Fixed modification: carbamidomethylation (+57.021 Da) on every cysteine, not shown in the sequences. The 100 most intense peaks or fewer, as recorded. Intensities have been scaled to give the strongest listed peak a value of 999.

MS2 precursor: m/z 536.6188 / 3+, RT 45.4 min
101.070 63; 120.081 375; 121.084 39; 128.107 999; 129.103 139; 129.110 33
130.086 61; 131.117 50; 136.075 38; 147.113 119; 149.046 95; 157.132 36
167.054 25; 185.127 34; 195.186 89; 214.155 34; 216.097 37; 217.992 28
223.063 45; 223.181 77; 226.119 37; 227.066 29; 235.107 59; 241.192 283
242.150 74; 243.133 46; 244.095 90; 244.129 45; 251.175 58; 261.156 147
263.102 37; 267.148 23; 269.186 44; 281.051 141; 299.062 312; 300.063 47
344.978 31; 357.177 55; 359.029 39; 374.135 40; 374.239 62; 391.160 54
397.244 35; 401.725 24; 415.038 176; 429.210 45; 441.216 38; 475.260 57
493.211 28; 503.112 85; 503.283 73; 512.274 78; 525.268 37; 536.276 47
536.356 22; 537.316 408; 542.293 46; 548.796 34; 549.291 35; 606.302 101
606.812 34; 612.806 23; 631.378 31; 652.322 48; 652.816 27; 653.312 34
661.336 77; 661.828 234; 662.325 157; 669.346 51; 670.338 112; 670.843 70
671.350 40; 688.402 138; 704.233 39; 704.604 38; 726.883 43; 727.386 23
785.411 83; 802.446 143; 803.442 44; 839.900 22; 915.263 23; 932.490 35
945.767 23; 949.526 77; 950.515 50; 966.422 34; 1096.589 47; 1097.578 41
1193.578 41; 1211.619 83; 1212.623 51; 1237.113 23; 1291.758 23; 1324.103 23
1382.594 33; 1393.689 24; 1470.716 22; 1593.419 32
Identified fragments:
| m/z | ion |
|---|---|
| 128.107 | a1 |
| 120.081 | F immonium |
| 241.192 | a2 |
| 661.828 | y11-NH3^2 |
| 662.325 | y11-NH3^2+i |
| 261.156 | y2 |
| 802.446 | y7 |
| 129.103 | y1-H2O |
| 688.402 | y6 |
| 147.113 | y1 |
| 670.338 | y11^2 |
| 606.302 | y10^2 |
| 244.095 | int(QD) |
| 785.411 | y7-NH3 |
| 1211.619 | y10 |
| 512.274 | b4 |
| 661.336 | y11-H2O^2 |
| 949.526 | y8 |
| 242.150 | int(LQ) |
| 503.283 | y4 |
| 670.843 | y11^2+i |
| 101.070 | Q immonium |
| 374.239 | y3 |
| 130.086 | y1-NH3 |
| 235.107 | int(DF-CO) |
| 251.175 | b2-H2O |
| 475.260 | y8^2 |
| 357.177 | int(LQD) |
| 391.160 | int(QDF) |
| 1212.623 | y10+i |
| 1096.589 | y9 |
| 243.133 | int(EL) |
| 244.129 | y2-NH3 |
| 429.210 | int(NGKE) |
| 269.186 | b2 |
| 803.442 | y7+i |
| 726.883 | y12^2 |
| 1193.578 | y10-H2O |
| 671.350 | y11^2+2i |
| 121.084 | F immonium+i |
| 216.097 | int(QD-CO) |
| 263.102 | int(DF) |
| 397.244 | b3 |
| 932.490 | y8-NH3 |
| 214.155 | int(LQ-CO) |
| 548.796 | y9^2 |
| 129.110 | a1+i |
| 631.378 | y5 |
| 401.725 | y7^2 |
| 727.386 | y12^2+i |
Best match: (+42.01)-LLQDFFNGKELNK
Assignment confidence: 99%
Chemical formula: C74H114N18O22 | Precursor error: -0.6 ppm | Cleavages seen: 12 of 12 | Measured neutral mass: 1606.835 Da

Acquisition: Derived from Homo sapiens. Peptides were produced with trypsin as the protease. Method used for fragmentation: HCD.